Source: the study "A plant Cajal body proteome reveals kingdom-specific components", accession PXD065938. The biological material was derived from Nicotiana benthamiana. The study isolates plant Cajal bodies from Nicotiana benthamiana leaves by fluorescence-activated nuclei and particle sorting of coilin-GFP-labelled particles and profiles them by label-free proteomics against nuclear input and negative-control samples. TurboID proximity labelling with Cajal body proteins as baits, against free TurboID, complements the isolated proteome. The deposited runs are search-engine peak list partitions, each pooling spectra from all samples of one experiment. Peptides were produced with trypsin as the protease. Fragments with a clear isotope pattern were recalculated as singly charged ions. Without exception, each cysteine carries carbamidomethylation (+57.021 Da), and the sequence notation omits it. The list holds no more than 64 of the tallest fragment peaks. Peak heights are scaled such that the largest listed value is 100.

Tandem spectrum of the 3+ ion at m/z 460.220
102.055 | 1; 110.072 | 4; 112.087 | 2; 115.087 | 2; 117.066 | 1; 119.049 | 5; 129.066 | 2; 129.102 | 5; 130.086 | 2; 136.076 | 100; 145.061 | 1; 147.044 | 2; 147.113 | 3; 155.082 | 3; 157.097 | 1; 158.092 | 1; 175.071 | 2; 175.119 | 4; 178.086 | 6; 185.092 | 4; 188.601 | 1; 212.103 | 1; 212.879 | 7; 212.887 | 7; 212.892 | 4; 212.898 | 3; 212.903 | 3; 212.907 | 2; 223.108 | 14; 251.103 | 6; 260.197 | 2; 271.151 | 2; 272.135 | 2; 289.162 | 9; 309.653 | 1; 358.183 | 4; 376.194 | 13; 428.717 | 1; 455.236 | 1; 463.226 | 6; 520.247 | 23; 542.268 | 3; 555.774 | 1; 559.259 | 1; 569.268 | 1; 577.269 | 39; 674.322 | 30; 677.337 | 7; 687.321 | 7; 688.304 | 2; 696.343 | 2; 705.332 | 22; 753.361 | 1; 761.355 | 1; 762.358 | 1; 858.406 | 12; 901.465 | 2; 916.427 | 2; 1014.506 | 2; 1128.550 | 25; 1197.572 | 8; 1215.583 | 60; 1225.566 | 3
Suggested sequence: YSNRPSPGGSSGGR
Estimated confidence: 0.99
Next best: -
Matched intensity: 85%; Bond coverage: 12 of 13; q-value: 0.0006; Neutral mass: 1377.638 Da; Order not shown by the fragments: none
Assignments: 175.119 y1; 289.162 y3; 376.194 y4; 188.601 y4^2+; 463.226 y5; 520.247 y6; 577.269 y7; 674.322 y8; 761.355 y9; 858.406 y10; 1014.506 y11; 1128.550 y12; 1215.583 y13; 251.103 b2; 309.653 b5^2+; 705.332 b6; 916.427 b9; 158.092 y1-17; 271.151 y3-18; 272.135 y3-17; 358.183 y4-18; 559.259 y7-18; 555.774 y12-18^2+; 1197.572 y13-18; 687.321 b6-18; 688.304 b6-17; 223.108 a2; 677.337 a6; 117.066 GS-28 internal; 145.061 GS internal; 155.082 PG internal; 157.097 PS-28 internal; 175.071 SS internal; 185.092 PS internal; 212.103 PGG internal; 455.236 SNRP internal; 112.087 imm R-17; 136.076 imm Y